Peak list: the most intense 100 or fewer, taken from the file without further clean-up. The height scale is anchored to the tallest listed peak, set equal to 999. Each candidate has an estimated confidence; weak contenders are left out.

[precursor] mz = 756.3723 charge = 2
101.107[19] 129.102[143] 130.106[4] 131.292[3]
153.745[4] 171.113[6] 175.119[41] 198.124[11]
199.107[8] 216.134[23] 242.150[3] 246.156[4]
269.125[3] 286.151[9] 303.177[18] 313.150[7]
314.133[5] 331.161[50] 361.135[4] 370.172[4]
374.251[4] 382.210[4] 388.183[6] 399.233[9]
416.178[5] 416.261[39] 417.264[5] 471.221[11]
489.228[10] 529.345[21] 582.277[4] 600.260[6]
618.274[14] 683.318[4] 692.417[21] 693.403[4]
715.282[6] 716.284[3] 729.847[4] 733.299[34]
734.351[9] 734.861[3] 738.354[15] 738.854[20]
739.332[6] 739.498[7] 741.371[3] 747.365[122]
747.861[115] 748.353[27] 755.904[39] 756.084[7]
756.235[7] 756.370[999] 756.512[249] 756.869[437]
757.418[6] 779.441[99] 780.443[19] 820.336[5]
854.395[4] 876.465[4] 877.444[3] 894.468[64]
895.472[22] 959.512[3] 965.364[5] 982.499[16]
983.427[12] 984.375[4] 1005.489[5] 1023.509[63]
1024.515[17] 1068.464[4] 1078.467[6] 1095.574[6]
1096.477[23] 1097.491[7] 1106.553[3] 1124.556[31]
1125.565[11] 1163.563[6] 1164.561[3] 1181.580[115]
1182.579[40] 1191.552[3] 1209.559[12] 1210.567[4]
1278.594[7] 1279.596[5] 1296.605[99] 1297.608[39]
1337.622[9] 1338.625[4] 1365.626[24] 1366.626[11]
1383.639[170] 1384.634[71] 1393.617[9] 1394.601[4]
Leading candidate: KSDGTEDSYILQR
Match probability: 0.99
Mods: none; Share of listed intensity explained: 81%; Species: Akkermansia muciniphila; Measured neutral mass: 1510.730 Da; Order not fixed by the main ion series: none
What each peak is:
mz,ion
101.107,a1
175.119,y1
198.124,b2-H2O
199.107,b2-NH3
216.134,b2
242.150,internal-LQ
286.151,y2-NH3
303.177,y2
313.150,b3-H2O
314.133,b3-NH3
331.161,b3
361.135,internal-SDGT
370.172,b4-H2O
388.183,b4
399.233,y3-NH3
416.261,y3
417.264,y3 isotope
471.221,b5-H2O
489.228,b5
529.345,y4
600.260,b6-H2O
618.274,b6
683.318,y12-H2O++
715.282,b7-H2O
716.284,b7-H2O isotope
733.299,b7
747.365,prec-H2O++
747.861,prec-H2O++ isotope
756.370,prec++
756.869,prec++ isotope
779.441,y6
780.443,y6 isotope
820.336,b8
876.465,y7-H2O
877.444,y7-NH3
894.468,y7
895.472,y7 isotope
1023.509,y8
1024.515,y8 isotope
1078.467,b10-H2O
1096.477,b10
1106.553,y9-H2O
1124.556,y9
1125.565,y9 isotope
1163.563,y10-H2O
1164.561,y10-H2O isotope
1181.580,y10
1182.579,y10 isotope
1191.552,b11-H2O
1209.559,b11
1210.567,b11 isotope
1278.594,y11-H2O
1279.596,y11-H2O isotope
1296.605,y11
1297.608,y11 isotope
1337.622,b12
1338.625,b12 isotope
1365.626,y12-H2O
1366.626,y12-H2O isotope
1383.639,y12
1384.634,y12 isotope

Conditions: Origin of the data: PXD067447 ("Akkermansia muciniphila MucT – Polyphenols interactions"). Sampled organism(s): Akkermansia muciniphila ATCC BAA-835. Sample conditions: strain: MucT (ATCC BAA-835); material: cells; medium: basal medium; treatment: vehicle control; time: 21 h. Protease: trypsin. Peptides were fragmented with HCD and the spectra were recorded on Orbitrap Exploris 480.